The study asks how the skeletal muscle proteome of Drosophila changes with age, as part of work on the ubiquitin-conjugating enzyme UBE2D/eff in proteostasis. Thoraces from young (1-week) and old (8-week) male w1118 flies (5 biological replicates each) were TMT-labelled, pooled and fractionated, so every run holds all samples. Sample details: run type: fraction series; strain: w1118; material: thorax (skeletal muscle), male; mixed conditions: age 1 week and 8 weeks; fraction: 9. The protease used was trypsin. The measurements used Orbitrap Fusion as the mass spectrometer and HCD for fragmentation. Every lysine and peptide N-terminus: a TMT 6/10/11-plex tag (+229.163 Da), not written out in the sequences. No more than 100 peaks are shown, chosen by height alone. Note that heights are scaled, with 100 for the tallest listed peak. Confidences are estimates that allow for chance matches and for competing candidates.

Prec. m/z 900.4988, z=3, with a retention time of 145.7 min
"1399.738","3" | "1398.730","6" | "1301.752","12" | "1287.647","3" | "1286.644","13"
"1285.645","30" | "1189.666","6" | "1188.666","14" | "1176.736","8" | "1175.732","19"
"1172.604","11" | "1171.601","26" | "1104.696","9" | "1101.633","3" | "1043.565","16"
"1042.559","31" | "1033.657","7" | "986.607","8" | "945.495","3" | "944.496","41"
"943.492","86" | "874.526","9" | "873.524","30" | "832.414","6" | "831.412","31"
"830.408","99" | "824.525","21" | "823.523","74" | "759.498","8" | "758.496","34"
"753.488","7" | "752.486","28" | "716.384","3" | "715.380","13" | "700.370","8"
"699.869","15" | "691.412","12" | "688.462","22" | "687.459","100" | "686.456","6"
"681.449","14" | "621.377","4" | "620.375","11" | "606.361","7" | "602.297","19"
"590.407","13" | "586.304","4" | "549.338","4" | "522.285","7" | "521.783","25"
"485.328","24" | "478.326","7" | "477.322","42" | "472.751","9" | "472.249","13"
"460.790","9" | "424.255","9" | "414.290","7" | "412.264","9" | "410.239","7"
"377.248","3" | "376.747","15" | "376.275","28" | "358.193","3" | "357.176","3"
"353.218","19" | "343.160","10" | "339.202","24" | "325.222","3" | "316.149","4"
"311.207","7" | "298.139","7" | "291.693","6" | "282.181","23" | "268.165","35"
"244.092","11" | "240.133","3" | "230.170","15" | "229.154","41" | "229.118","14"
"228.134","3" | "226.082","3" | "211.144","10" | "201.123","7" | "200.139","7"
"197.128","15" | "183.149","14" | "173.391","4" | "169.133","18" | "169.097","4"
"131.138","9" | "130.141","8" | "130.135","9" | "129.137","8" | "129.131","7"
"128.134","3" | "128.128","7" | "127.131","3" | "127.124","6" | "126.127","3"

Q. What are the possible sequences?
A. ENEIDLVENIISDLDAPITK (firm)

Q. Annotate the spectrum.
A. y4 = 687.459, b5 = 830.408, b6 = 943.492, y2 = 477.322, b6 13C = 944.496, y5 = 758.496, b5 13C = 831.412, b7 = 1042.559, b9 = 1285.645, y6 = 873.524, y1 = 376.275, b8 = 1171.601, int. API = 282.181, y4 13C = 688.462, b3 = 602.297, b7 13C = 1043.565, intact tag = 230.170, y9 = 1188.666, int. ID = 229.118, int. PI-CO = 183.149, b4 = 715.380, b9 13C = 1286.644, y3 = 590.407, y10 = 1301.752, int. NE = 244.092, b8 13C = 1172.604, int. PI = 211.144, int. VEN = 343.160, reporter ion = 131.138, y6 13C = 874.526, reporter ion = 130.135, y5 13C = 759.498, reporter ion = 129.137, reporter ion = 130.141, y7 = 986.607, int. IS = 201.123, reporter ion = 129.131, int. NI-CO = 200.139, y2 13C = 478.326, reporter ion = 128.128, int. ISD-H2O = 298.139, b10 = 1398.730, reporter ion = 127.124, y9 13C = 1189.666, b5 13C2 = 832.414, int. ISD = 316.149, int. AP = 169.097, b6 13C2 = 945.495, b9 13C2 = 1287.647, int. NI = 228.134, reporter ion = 128.134, y8 = 1101.633, b10 13C = 1399.738, reporter ion = 126.127, int. NE-H2O = 226.082, reporter ion = 127.131, b4 13C = 716.384, int. NEI = 357.176

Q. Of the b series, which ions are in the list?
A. b3, b4, b5, b6, b7, b8, b9 and b10.